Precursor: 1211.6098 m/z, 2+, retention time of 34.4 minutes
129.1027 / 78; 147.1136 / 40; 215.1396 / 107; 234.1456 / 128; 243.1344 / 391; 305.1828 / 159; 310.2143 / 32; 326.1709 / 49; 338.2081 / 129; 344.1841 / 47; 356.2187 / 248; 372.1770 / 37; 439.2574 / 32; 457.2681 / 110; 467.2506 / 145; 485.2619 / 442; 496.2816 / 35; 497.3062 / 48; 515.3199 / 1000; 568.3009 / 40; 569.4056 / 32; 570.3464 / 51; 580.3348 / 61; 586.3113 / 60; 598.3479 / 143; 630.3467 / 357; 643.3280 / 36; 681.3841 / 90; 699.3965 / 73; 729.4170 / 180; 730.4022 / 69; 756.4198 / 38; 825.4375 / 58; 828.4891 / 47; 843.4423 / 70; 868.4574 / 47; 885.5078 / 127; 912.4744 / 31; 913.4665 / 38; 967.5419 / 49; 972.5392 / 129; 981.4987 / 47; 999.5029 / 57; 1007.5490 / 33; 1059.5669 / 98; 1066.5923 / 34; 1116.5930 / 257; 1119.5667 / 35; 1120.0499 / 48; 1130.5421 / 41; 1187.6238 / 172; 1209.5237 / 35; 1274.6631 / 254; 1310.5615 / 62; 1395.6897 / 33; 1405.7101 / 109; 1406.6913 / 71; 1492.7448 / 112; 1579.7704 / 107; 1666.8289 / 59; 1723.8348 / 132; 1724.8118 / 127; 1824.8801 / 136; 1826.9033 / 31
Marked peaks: y1 +K (147.1136) | y2 +S (234.1456) | y3 +A (305.1828) | y5 +PL (515.3199) | y6 +D (630.3467) | y7 +V (729.4170) | y8 +V (828.4891) | y9 +G (885.5078) | y10 +S (972.5392) | y11 +S (1059.5669) | y12 +G (1116.5930) | y13 +A (1187.6238) | y14 +S (1274.6631) | y15 +M (1405.7101) | y16 +S (1492.7448) | y17 +S (1579.7704) | y19 +GS (1723.8348) | y20 +T (1824.8801) | b2 +EL (243.1344) | b3 +L (356.2187) | b4 +E (485.2619) | b5 +I (598.3479) | b6 +T (699.3965) | b7 +G (756.4198) | b8 +S (843.4423) | y1-H2O (129.1027) | y5-H2O (497.3062) | b3-H2O (338.2081) | b4-H2O (467.2506) | b5-H2O (580.3348) | b6-H2O (681.3841) | b8-H2O (825.4375) | b9-H2O (912.4744) | b10-H2O (999.5029) | b11-H2O (1130.5421) | a2 (215.1396) | a4 (457.2681) | internal-DPL (326.1709) | internal-EIT (344.1841)
First choice: ELLEITGSSSMSAGSSGVVDPLASK (confident, 99%)
Mods: none | Precursor mass error: +4.4 ppm | Bond coverage: 22 of 24 | Protein match: Uridylate kinase (pyrH, Q6M086) | Taxon: Methanococcus maripaludis | Stretches of unproven order: E1-L2, P21-L22

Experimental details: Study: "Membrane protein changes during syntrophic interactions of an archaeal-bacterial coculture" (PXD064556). Species in the dataset: Nitratidesulfovibrio vulgaris str. Hildenborough and Methanococcus maripaludis S2. Recorded for this sample: treatment: monoculture; material: whole cells; medium: CCMA medium, anaerobic, 37 °C; time: stationary phase. Protease used: trypsin. Fragmentation: HCD; instrument: Orbitrap Exploris 480.